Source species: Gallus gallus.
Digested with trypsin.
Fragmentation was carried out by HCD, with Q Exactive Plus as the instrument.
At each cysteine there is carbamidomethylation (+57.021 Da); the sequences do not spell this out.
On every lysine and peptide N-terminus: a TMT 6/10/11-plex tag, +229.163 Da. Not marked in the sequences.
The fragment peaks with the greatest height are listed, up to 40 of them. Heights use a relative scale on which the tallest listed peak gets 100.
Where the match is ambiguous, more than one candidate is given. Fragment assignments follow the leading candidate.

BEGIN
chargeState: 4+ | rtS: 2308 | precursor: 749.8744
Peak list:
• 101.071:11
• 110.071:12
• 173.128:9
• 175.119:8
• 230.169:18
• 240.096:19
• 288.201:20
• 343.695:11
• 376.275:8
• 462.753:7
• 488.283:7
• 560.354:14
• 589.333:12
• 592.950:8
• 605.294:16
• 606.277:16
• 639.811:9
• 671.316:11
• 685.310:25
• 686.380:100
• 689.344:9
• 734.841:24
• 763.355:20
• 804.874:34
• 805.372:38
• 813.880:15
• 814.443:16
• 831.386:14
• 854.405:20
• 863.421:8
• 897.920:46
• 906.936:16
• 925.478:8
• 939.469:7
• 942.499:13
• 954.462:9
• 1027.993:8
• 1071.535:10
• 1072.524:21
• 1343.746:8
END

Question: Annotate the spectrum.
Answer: 175.12 is y(1) +R; 288.20 is y(2) +L; 488.28 is y(4) +AE; 589.33 is y(5) +T; 686.38 is y(6) +P; 343.70 is y(6)²⁺; 814.44 is y(7) +Q; 942.50 is y(8) +Q; 1071.54 is y(9) +E; 606.28 is b(3) +SCE; 831.39 is b(6) +PGA; 1072.52 is b(8) +LQ; 605.29 is b(9)²⁺ +H; 685.31 is b(10)²⁺ +C; 734.84 is b(11)²⁺ +V; 763.36 is b(12)²⁺ +G; 813.88 is b(13)²⁺ +T; 863.42 is b(14)²⁺ +V; 906.94 is b(15)²⁺ +S; 1027.99 is b(17)²⁺ +IE; 925.48 is y(8)-NH3; 462.75 is y(8)-H2O²⁺; 804.87 is b(13)-H2O²⁺; 805.37 is b(13)-NH3²⁺; 854.41 is b(14)-H2O²⁺; 897.92 is b(15)-H2O²⁺; 954.46 is b(16)-H2O²⁺; 101.07 is imm. Q; 110.07 is imm. H; 230.17 is tag ion

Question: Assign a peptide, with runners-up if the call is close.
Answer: SCEPGALQHCVGTVSIEQQPTAELR
Confidence: confident
Also possible: none close